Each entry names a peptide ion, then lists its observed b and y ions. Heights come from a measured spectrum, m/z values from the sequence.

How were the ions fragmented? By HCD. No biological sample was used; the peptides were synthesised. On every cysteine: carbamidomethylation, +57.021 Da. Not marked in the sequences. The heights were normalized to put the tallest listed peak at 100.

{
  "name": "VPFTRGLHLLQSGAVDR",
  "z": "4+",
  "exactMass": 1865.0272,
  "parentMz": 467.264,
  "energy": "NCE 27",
  "peak_mz": [175.119,195.111,197.128,230.629,259.140,290.146,302.656,366.685,389.214,421.584,423.227,450.594,454.759,460.251,511.301,517.273,548.299,557.309,567.843,589.660,604.305,631.872,675.388,703.899,732.363,739.417,761.926,771.451,835.460,845.448,846.465,908.510,958.532,1021.594,1134.678],
  "int": [17.1,5.1,4.8,2.9,1.2,15.7,4.3,3.2,32.3,6.2,1.7,1.4,19.7,21.2,30.1,30.0,1.1,14.1,17.0,100.0,54.6,9.6,1.5,7.7,26.2,6.4,1.3,1.5,1.5,8.5,4.1,2.1,1.3,0.7,1.0],
  "annotation": ["y1","y3++","b2","y4++","y5++","y2","y6++","y7++","y3","b11+++","y8++","b12+++","b8++","y4","b9++","y5","y10++","y15+++","b10++","y16+++","y6","b11++","b12++","b13++","y7","b14++","y14++","b7","y15++","y8","b16++","b8","y9","b9","b10"]
}

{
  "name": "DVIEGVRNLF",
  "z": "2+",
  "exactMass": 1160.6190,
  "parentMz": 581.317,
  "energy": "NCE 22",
  "peak_mz": [166.086,215.103,279.170,328.187,393.213,417.727,442.235,457.229,474.269,498.777,514.251,523.803,549.314,613.319,648.383,705.404,769.420,834.447,883.463,947.531,996.547],
  "int": [22.6,62.3,7.1,41.4,2.4,2.1,15.7,21.4,91.0,21.4,8.1,1.1,28.8,8.4,11.2,87.9,8.2,100.0,29.1,49.5,25.1],
  "annotation": ["y1","b2","y2","b3","y3","y7++","b8++","b4","y8++","b9++","b5","y9++","y4","b6","y5","y6","b7","y7","b8","y8","b9"]
}

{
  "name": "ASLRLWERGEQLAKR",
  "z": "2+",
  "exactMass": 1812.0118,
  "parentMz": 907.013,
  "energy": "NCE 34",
  "peak_mz": [175.119,303.214,374.251,428.262,479.283,487.335,615.394,693.386,744.436,801.458,819.957,856.468,957.559,1012.569,1069.590,1198.633,1385.765,1510.812,1638.907],
  "int": [100.0,6.5,6.9,24.6,6.8,6.4,25.0,10.6,7.2,34.9,81.8,31.5,10.1,10.8,15.9,11.1,8.2,7.1,19.5],
  "annotation": ["y1","y2","y3","b4","y8++","y4","y5","y11++","y6","y7","b14++","b7","y8","b8","b9","b10","y11","b13","b14"]
}

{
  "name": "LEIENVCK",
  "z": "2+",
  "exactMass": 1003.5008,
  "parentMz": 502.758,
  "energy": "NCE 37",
  "peak_mz": [147.113,243.134,307.143,325.152,406.212,520.255,649.297,762.381,891.424],
  "int": [56.6,74.5,100.0,9.0,25.8,28.0,31.2,44.5,10.9],
  "annotation": ["y1","b2","y2","y5++","y3","y4","y5","y6","y7"]
}

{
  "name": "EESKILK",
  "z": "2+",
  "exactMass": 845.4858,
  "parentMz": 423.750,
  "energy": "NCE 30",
  "peak_mz": [147.113,259.092,260.197,294.708,373.281,501.376,587.304,588.408,700.388,717.451],
  "int": [100.0,7.6,35.9,11.8,22.0,7.8,5.0,35.9,4.7,7.0],
  "annotation": ["y1","b2","y2","y5++","y3","y4","b5","y5","b6","y6"]
}

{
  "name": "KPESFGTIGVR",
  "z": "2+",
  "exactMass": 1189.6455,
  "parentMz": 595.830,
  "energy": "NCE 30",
  "peak_mz": [175.119,226.155,331.209,355.198,442.230,444.293,531.783,545.341,589.298,602.362,749.430,836.462,860.451,917.473,965.505,1016.541,1062.558],
  "int": [7.7,20.0,3.9,4.9,1.3,2.8,55.6,2.4,3.8,19.1,12.6,42.1,0.9,1.3,44.8,3.4,100.0],
  "annotation": ["y1","b2","y3","b3","b4","y4","y10++","y5","b5","y6","y7","y8","b8","b9","y9","b10","y10"]
}

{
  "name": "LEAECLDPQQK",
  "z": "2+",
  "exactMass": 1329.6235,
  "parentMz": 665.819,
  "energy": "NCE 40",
  "peak_mz": [147.113,243.134,275.171,314.171,403.230,500.283,509.237,615.310,728.394,888.424,1088.504],
  "int": [31.6,63.6,25.3,15.1,5.0,100.0,3.6,11.8,5.5,12.8,7.3],
  "annotation": ["y1","b2","y2","b3","y3","y4","y8++","y5","y6","y7","y9"]
}

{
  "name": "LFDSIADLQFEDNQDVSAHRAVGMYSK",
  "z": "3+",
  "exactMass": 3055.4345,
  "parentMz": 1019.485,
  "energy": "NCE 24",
  "peak_mz": [147.113,234.145,261.160,376.187,397.208,463.219,576.303,585.270,603.806,647.340,653.340,684.339,710.854,762.367,774.883,831.904,875.451,889.418,953.939,1003.509,1027.473,1048.536,1073.490,1091.503,1205.558,1241.077,1297.619,1341.135,1398.648,1662.802],
  "int": [6.7,8.1,39.6,39.8,5.6,40.4,21.9,15.1,6.7,8.7,8.6,3.9,6.2,21.2,3.9,17.4,12.2,23.6,23.1,11.8,52.6,5.3,6.1,40.2,50.0,100.0,11.7,9.6,23.4,4.7],
  "annotation": ["y1","y2","b2","b3","y3","b4","b5","y5","y11++","b6","y12++","y6","y13++","b7","y14++","y15++","b8","y16++","y17++","b9","y18++","y9","b19++","y19++","y21++","y22++","y23++","y24++","y25++","y15"]
}

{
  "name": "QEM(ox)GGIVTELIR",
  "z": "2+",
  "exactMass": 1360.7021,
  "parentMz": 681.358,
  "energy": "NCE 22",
  "peak_mz": [175.119,258.108,288.203,401.287,405.144,462.165,519.187,530.330,552.808,617.329,631.377,632.271,730.446,731.339,832.387,843.530,900.551,957.573,961.430,1074.514,1104.608,1187.598,1233.651],
  "int": [22.7,21.0,15.2,14.5,8.8,1.7,2.8,15.9,20.2,5.9,85.4,8.1,100.0,3.4,1.0,17.0,11.6,31.6,1.4,1.4,19.8,2.1,1.4],
  "annotation": ["y1","b2","y2","y3","b3","b4","b5","y4","y10++","y11++","y5","b6","y6","b7","b8","y7","y8","y9","b9","b10","y10","b11","y11"]
}

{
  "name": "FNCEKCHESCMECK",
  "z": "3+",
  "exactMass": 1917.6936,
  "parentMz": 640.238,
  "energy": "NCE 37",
  "peak_mz": [147.113,262.119,307.143,422.149,436.186,488.692,540.699,553.213,567.227,596.729,620.714,676.744,684.762,727.257,749.283,814.289,829.298,839.317,886.320,886.801,943.332,1080.391,1240.421,1368.516],
  "int": [27.9,34.4,100.0,5.8,14.6,5.6,9.8,10.2,18.8,7.0,10.7,11.2,16.9,21.0,13.9,57.8,35.9,5.0,11.6,10.8,32.3,26.3,13.6,2.6],
  "annotation": ["y1","b2","y2","b3","y3","b7++","y8++","b8++","y4","b9++","y9++","b10++","y10++","y5","y11++","y6","y12++","b6","y13++","b13++","y7","y8","y9","y10"]
}

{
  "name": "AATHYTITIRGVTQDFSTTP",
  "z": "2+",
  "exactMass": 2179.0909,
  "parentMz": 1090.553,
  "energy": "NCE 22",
  "peak_mz": [217.118,381.188,544.251,552.266,758.383,814.923,888.457,896.400,931.973,968.992,982.497,1019.516,1033.021,1128.616,1208.591,1284.706,1422.722,1636.854],
  "int": [1.7,4.4,5.5,2.3,3.6,6.0,16.1,3.8,11.7,3.9,17.3,4.7,100.0,2.9,3.4,6.8,5.2,3.2],
  "annotation": ["y2","b4","b5","y5","b7","b15++","b16++","y8","b17++","y17++","b18++","y18++","b19++","b10","y11","b12","y13","y15"]
}

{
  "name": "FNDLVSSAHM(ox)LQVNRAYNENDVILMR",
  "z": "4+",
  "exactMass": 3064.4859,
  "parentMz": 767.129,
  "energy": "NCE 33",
  "peak_mz": [175.119,262.119,377.146,419.243,490.230,532.328,631.396,676.330,744.705,747.380,763.362,797.395,804.402,826.406,853.936,859.428,897.123,917.965,935.465,973.480,974.507,989.508,1048.025,1103.551,1116.554,1195.589,1239.105,1288.639],
  "int": [24.0,49.5,100.0,16.7,7.3,22.7,32.2,8.4,25.1,21.0,32.0,25.0,24.2,59.0,28.2,54.8,11.8,26.6,26.4,20.8,49.3,12.9,27.9,14.4,12.2,12.6,16.4,11.4],
  "annotation": ["y1","b2","b3","y3","b4","y4","y5","b6","y18+++","y12++","b7","y20+++","y13++","y21+++","y14++","y22+++","y23+++","y15++","y24+++","y25+++","y16++","y8","y17++","y9","y18++","y20++","y21++","y22++"]
}

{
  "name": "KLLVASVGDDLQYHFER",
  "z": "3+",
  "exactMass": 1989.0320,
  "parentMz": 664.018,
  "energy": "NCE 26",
  "peak_mz": [175.119,242.186,294.648,304.162,355.270,376.180,440.209,451.230,454.339,496.751,499.779,525.376,554.265,588.289,611.778,612.408,620.351,640.289,689.823,711.476,733.339,751.352,768.857,770.412,818.392,874.934,879.411,883.525,908.467,931.476,992.495,998.552,1107.522,1111.636,1239.694,1279.570,1378.639,1402.758,1465.671,1536.708],
  "int": [17.6,16.5,12.0,8.4,17.5,10.3,5.8,25.9,24.8,27.3,2.3,15.4,22.4,37.2,1.8,6.7,2.8,33.1,21.9,10.6,56.2,46.9,100.0,7.2,61.9,95.5,26.2,11.8,13.3,46.4,6.6,29.8,7.0,9.0,7.4,20.6,2.5,2.2,2.7,2.6],
  "annotation": ["y1","b2","y4++","y2","b3","y5++","y6++","y3","b4","y7++","b10++","b5","y8++","y4","y9++","b6","b12++","y10++","y11++","b7","y12++","y5","y13++","b14++","y14++","y15++","y6","b9","b16++","y16++","y7","b10","y8","b11","b12","y10","y11","b13","y12","y13"]
}

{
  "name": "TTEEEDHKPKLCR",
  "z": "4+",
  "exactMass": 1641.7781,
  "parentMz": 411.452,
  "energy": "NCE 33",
  "peak_mz": [203.103,313.517,335.150,337.194,394.873,401.242,448.234,469.771,514.584,527.285,656.327,673.381,720.849],
  "int": [41.4,64.0,13.5,30.2,12.8,24.8,29.6,44.2,28.6,27.7,50.0,100.0,26.5],
  "annotation": ["b2","y7+++","y2","y5++","y9+++","y6++","y3","y7++","y12+++","y8++","y10++","y5","y11++"]
}